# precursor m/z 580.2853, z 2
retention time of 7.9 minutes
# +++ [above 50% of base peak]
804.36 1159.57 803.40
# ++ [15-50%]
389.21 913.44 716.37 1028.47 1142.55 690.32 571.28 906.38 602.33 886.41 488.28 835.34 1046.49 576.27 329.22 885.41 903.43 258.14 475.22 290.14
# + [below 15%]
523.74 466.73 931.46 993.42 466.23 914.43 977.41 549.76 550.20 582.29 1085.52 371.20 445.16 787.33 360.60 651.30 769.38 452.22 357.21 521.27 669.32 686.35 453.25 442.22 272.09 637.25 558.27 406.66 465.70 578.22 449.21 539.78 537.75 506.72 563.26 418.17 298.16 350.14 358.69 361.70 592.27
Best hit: IDQSNNVVDR (prob. 99%)
Modifications: none
Formula: C46H78N16O19
Intensity explained: 44%
Neutral mass: 1158.556 Da
Residues whose order the peaks leave open: D9-R10
What each peak is: 290.14 (y2) | 358.69 (y6^2) | 371.20 (y3-H2O) | 389.21 (y3) | 466.23 (y8^2) | 488.28 (y4) | 523.74 (y9^2) | 571.28 (prec-H2O^2) | 602.33 (y5) | 716.37 (y6) | 803.40 (y7) | 913.44 (y8-H2O) | 914.43 (y8-NH3) | 931.46 (y8) | 1028.47 (y9-H2O) | 1046.49 (y9) | 1159.57 (prec)

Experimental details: Sample: Saccharomyces cerevisiae. Experimental condition: strain: BY4741; material: isolated vacuoles; genotype: wild type; time: stationary phase. Proteins were proteolysed with trypsin. MS/MS acquired on timsTOF Pro.